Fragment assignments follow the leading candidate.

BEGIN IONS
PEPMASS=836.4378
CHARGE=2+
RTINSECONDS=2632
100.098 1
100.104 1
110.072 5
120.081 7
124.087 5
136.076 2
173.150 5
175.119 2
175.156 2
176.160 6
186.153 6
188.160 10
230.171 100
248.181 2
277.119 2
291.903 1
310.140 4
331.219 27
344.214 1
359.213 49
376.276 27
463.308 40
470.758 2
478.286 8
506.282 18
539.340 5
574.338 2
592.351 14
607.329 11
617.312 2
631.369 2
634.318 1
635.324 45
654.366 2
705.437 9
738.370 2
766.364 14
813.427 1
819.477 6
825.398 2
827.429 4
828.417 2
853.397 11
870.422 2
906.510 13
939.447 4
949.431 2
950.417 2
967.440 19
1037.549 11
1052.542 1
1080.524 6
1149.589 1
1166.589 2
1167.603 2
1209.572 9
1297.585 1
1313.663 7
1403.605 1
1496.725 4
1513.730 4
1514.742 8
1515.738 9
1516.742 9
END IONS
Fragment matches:
376.276 → y1
463.308 → y2
592.351 → y3
705.437 → y4
819.477 → y5
906.510 → y6
1037.549 → y7
1166.589 → y8
1313.663 → y9
359.213 → b1
506.282 → b2
635.324 → b3
766.364 → b4
853.397 → b5
967.440 → b6
1080.524 → b7
1209.572 → b8
574.338 → y3-H2O
617.312 → b3-H2O
949.431 → b6-H2O
950.417 → b6-NH3
331.219 → a1
478.286 → a2
607.329 → a3
738.370 → a4
825.398 → a5
939.447 → a6
827.429 → p-H2O++
277.119 → internal-FE
120.081 → immonium F
230.171 → intact tag
Best match: [+229.1629]-EFEMSNLQ[+0.9840]SK[+229.1629] (confident)
Mods: a TMT 6/10/11-plex tag on the N-terminus, deamidation on Q8 and a TMT 6/10/11-plex tag on K10; Calculated monoisotopic mass: 1670.8591 Da; Mass error: +1.2 ppm; Share of listed intensity explained: 81%; Backbone bonds with an ion: 9 of 9; Neutral mass: 1670.861 Da; Order not fixed by the main ion series: none

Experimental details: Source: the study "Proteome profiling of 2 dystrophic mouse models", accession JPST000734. The sample derives from Mus musculus. Sample details: strain: C57BL/6 background; material: tibialis anterior muscle; health: mixed: healthy and Duchenne muscular dystrophy models; time: 80 weeks of age; multiplexed genotypes: wild type, mdx, mdx52 (3 mice each); fraction: IEF fraction 32. The peptides come from proteins digested with trypsin. MS2 spectra: HCD, acquired on Q Exactive.